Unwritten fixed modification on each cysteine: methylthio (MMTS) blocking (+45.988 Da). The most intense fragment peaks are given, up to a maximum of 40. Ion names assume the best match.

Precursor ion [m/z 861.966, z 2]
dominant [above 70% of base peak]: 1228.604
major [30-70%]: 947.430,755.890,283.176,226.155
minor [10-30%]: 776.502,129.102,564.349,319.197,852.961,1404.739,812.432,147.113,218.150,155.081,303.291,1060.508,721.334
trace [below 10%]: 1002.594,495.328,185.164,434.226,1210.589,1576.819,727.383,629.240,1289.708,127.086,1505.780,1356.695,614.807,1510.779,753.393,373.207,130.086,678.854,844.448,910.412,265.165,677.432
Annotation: y1 at 147.113, y2 at 218.150, y3 at 319.197, y4 at 434.226, y7 at 721.334, y9 at 947.430, y10 at 1060.508, y12 at 1228.604, y12 2+ at 614.807, y13 at 1356.695, y13 2+ at 678.854, y14 2+ at 727.383, y15 at 1510.779, y15 2+ at 755.890, y16 2+ at 812.432, b5 at 495.328, b8 at 776.502, b10 at 1002.594, b13 at 1289.708, b14 at 1404.739, b15 at 1505.780, b15 2+ at 753.393, b16 at 1576.819, y1-H2O at 129.102, y1-NH3 at 130.086, y12-H2O at 1210.589, a2 at 185.164, parent-H2O 2+ at 852.961, internal-GP-CO at 127.086, internal-GP at 155.081, internal-PK at 226.155, internal-GPK at 283.176, internal-PEGTED at 629.240
Leading candidate: VLGPKPALPEGTEDTAK (99%)
Elemental formula: C76H127N19O26 | Calculated monoisotopic mass: 1721.9200 Da | Backbone bonds with an ion: 12 of 16 | From protein: Gelsolin (Gsn, P13020) | Precursor neutral mass: 1721.917 Da

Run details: Species: Mus musculus. Recorded for this sample: strain: TSGFP trophoblast stem cell line; material: trophoblast stem cells; genotype: Tbl1x-3xFlag overexpression; treatment: PD0325901; dose: 3 µM; extract: anti-FLAG co-immunoprecipitation of nuclear extract, on-bead digest; method: Q Exactive HF. The sample was digested using trypsin. Fragmentation mode: HCD.